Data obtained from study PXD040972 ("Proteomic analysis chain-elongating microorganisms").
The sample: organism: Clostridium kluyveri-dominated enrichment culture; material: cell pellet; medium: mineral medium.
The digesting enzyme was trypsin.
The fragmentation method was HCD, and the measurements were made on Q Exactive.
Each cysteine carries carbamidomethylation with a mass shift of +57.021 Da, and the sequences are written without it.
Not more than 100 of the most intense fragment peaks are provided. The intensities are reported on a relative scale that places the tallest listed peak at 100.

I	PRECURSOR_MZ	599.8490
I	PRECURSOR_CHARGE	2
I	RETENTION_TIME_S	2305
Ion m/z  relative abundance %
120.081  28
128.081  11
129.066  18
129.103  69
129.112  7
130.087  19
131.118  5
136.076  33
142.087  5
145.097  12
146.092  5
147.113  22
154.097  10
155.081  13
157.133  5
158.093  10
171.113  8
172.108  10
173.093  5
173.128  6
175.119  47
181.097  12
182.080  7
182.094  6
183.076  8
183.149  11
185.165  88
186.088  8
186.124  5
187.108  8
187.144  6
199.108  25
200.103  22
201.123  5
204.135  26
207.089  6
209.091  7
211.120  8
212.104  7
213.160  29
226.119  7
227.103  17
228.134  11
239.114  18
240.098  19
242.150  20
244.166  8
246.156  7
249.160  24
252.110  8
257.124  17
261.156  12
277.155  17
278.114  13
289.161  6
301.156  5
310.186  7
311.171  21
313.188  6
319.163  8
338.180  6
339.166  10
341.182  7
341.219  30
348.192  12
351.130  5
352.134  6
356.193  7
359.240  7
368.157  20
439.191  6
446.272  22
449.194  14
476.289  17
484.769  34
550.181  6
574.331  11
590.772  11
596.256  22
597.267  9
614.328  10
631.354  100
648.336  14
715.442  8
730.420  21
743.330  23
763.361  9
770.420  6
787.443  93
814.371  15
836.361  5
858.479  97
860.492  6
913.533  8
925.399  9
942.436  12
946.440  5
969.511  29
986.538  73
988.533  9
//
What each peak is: 175.119 y1, 246.156 y2, 359.240 y3, 446.272 y4, 574.331 y5, 631.354 y6, 730.420 y7, 787.443 y8, 858.479 y9, 986.538 y10, 213.160 b2, 341.219 b3, 158.093 y1-NH3, 614.328 y6-NH3, 770.420 y8-NH3, 969.511 y10-NH3, 484.769 y10-H2O^2+, 185.165 a2, 129.066 internal AG, 172.108 internal QA-CO, 173.128 internal SL-CO, 186.088 internal GQ, 200.103 internal QA, 201.123 internal SL, 228.134 internal AGV, 242.150 internal IQ, 257.124 internal QAG, 313.188 internal IQA, 356.193 internal QAGV, 129.112 Imm-R
Rank 1: VIQAGVGQSLAR, secure
PTMs: none; Matched intensity: 50%; Cleavages seen: 10 of 11; Order not fixed by the main ion series: V1-I2